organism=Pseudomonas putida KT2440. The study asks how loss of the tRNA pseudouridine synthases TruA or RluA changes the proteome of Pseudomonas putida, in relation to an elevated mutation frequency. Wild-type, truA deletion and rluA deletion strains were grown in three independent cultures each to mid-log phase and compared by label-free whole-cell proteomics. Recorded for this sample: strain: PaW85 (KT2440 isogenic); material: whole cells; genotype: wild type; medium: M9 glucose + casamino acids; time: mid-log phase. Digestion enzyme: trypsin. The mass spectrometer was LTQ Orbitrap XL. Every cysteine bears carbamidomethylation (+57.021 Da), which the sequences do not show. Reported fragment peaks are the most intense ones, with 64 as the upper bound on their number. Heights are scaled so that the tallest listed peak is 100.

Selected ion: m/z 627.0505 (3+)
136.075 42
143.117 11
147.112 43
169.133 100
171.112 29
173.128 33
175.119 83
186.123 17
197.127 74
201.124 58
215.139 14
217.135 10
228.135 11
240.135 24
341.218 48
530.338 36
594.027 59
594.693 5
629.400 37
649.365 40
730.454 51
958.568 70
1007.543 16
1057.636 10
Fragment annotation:
- 175.119: y1 +R
- 530.338: y4 +NLK
- 629.400: y5 +V
- 730.454: y6 +T
- 958.568: y8 +DL
- 1057.636: y9 +V
- 594.027: y16 3+
- 197.127: b2 +VP
- 169.133: a2
- 173.128: int SL-CO
- 201.124: int SL
- 215.139: int LT
- 228.135: int IN
Peptide call: VPVINVSLVDLTVNLKR
Match confidence: fairly high
Molecular formula: C85H151N23O24 | Monoisotopic mass: 1878.1302 Da | Share of listed intensity explained: 69% | Bonds covered: 8 of 16 | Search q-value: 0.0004 | Protein's organism: Pseudomonas putida | Precursor neutral mass: 1878.130 Da